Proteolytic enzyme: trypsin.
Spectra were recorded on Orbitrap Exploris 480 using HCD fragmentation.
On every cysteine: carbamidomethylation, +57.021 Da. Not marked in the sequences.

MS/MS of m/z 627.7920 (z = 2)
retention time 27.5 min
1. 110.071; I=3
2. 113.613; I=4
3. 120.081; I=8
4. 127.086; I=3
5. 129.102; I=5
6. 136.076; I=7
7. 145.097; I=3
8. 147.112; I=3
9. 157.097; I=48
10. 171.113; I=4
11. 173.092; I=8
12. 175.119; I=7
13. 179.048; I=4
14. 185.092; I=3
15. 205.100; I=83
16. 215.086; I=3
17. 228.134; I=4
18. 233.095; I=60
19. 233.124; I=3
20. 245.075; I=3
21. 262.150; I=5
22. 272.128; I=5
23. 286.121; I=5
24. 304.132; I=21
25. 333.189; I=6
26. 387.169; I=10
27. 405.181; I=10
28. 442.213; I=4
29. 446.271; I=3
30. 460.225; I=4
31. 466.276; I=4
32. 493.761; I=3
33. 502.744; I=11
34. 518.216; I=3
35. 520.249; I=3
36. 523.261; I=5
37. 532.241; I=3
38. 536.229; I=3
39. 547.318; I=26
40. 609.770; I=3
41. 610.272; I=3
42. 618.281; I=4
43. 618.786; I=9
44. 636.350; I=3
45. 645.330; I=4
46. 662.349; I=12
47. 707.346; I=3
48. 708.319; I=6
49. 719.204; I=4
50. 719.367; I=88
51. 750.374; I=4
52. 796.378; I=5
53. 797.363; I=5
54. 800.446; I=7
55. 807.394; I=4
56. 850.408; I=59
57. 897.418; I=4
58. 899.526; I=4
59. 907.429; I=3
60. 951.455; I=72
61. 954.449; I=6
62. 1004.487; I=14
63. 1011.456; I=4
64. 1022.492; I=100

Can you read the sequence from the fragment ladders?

Precursor record: m/z 627.7920 | charge 2+ | neutral mass 1253.569 Da.

y ions in order from the C-terminus, measured from water plus a proton (19.018):
y1 175.119: +156.101 = R
y2 262.150: +87.031 = S
y3 333.189: +71.039 = A
y4 446.271: +113.082 = L/I
y5 547.318: +101.047 = T
y6 662.349: +115.031 = D
y7 719.367: +57.018 = G
y8 850.408: +131.041 = M
y9 951.455: +101.047 = T
y10 1022.492: +71.037 = A
The gap from the last y ion to the whole peptide (MH+) is 232.08, which corresponds to a mass that would fit M + T

b series, read from the N-terminus, beginning at a proton (1.007):
b2 233.095: +232.088 = a mass that would fit M + T
b3 304.132: +71.037 = A
b4 405.181: +101.049 = T

Combined: <232.088>ATMGDTLASR. These steps give only the mass of each gap. Leu and Ile weigh the same, so both are written L.

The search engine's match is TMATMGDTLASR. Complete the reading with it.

- TM: calculated 232.088, observed 232.088
Calculated mass 1253.574 Da; observed 1253.569 Da.

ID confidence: 0.99
Ions assigned: 145.097 is internal AT-CO, 173.092 is internal AT, 175.119 is y(1), 205.100 is a(2), 215.086 is b(2)-H2O, 233.095 is b(2), 262.150 is y(2), 286.121 is b(3)-H2O, 304.132 is b(3), 333.189 is y(3), 387.169 is b(4)-H2O, 405.181 is b(4), 446.271 is y(4), 502.744 is y(10)-H2O^2, 547.318 is y(5), 618.786 is prec-H2O^2, 662.349 is y(6), 719.367 is y(7), 850.408 is y(8), 951.455 is y(9), 1004.487 is y(10)-H2O, 1022.492 is y(10)